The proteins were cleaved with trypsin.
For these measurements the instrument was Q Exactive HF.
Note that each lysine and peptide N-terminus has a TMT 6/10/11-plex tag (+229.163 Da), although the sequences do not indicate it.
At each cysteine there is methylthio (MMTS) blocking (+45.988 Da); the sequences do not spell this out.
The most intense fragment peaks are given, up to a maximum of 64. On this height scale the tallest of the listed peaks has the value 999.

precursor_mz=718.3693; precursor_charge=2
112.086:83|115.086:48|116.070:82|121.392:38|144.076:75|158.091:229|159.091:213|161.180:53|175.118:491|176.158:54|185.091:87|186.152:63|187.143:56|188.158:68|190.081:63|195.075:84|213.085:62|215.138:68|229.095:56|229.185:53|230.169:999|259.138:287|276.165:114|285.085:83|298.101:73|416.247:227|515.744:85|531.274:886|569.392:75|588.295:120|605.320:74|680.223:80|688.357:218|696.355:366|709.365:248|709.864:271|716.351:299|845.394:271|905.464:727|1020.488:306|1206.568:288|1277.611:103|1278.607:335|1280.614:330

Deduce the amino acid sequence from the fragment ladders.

The precursor sits at m/z 718.3693 with charge 2+, so the neutral mass is 1434.724 Da.

Reading from the C-terminal end, the y series starts at water plus a proton (19.018):
y1 175.118: +156.100 = R
y2 276.165: +101.047 = T
y 905.464: +629.299 = an unassigned stretch
y 1020.488: +115.024 = D
Beyond the last y ion, up to the whole peptide (MH+): 415.24 = W with the terminal +229.16

b ions in order from the N-terminus, measured from a proton (1.007):
b1 416.247: +415.240 = W with the terminal +229.16
b2 531.274: +115.027 = D
b3 588.295: +57.021 = G
b4 716.351: +128.056 = Q
b5 845.394: +129.043 = E

The complement of y 276.165 lies 315.18 from b 845.394: an unassigned stretch

Sequence with mass gaps: WDGQE[315.18 Da]TR.

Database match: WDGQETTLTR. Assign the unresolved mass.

TTL accounts for the 315.18 gap (calc. 315.179).
Peptide mass: 1434.731 Da (calculated).

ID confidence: 0.99
Fragment matches: 112.086 (immonium R-NH3); 158.091 (y1-NH3); 159.091 (immonium W); 175.118 (y1); 187.143 (int. TL-CO); 215.138 (int. TL); 230.169 (whole tag); 259.138 (y2-NH3); 276.165 (y2); 416.247 (b1); 531.274 (b2); 588.295 (b3); 688.357 (a4); 709.365 (precursor-H2O++); 709.864 (precursor-H2O++ isotope); 716.351 (b4); 845.394 (b5); 905.464 (y8); 1020.488 (y9)